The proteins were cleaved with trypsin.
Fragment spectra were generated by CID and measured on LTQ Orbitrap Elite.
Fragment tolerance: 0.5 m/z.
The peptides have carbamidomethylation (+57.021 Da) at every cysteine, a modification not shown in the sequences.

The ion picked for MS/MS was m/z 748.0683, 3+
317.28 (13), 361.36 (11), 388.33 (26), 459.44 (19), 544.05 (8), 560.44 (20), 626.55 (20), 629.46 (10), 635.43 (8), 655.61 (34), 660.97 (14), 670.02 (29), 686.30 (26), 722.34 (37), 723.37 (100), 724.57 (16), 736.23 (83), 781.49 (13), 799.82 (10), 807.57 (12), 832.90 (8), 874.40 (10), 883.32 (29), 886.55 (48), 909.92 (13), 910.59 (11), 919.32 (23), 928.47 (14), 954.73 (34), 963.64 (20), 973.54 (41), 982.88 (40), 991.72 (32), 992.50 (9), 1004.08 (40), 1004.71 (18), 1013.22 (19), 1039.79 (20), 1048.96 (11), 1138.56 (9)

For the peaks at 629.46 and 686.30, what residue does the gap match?
gap=56.84; residue=glycine (G); residue mass=57.02

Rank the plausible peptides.
IFPTAVGLPMELSYYTAAVAK
Estimated confidence: 99%

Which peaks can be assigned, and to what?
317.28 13 y3
361.36 11 unassigned
388.33 26 y4
459.44 19 y5 or b4
544.05 8 y10++
560.44 20 y6
626.55 20 b12-H2O++
629.46 10 b6
635.43 8 b12++
655.61 34 unassigned
660.97 14 unassigned
670.02 29 b13-H2O++
686.30 26 b7
722.34 37 y13++
723.37 100 y7
724.57 16 unassigned
736.23 83 unassigned
781.49 13 b8-H2O
799.82 10 unassigned
807.57 12 y15++
832.90 8 unassigned
874.40 10 unassigned
883.32 29 unassigned
886.55 48 y8
909.92 13 unassigned
910.59 11 unassigned
919.32 23 b17-H2O++
928.47 14 b17++
954.73 34 b18-H2O++
963.64 20 b18++
973.54 41 y9
982.88 40 unassigned
991.72 32 y19++
992.50 9 unassigned
1004.08 40 b19-H2O++
1004.71 18 unassigned
1013.22 19 b19++
1039.79 20 b20-H2O++
1048.96 11 b20++
1138.56 9 unassigned

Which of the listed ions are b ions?
b6, b7, b12, b17, b18, b19 and b20.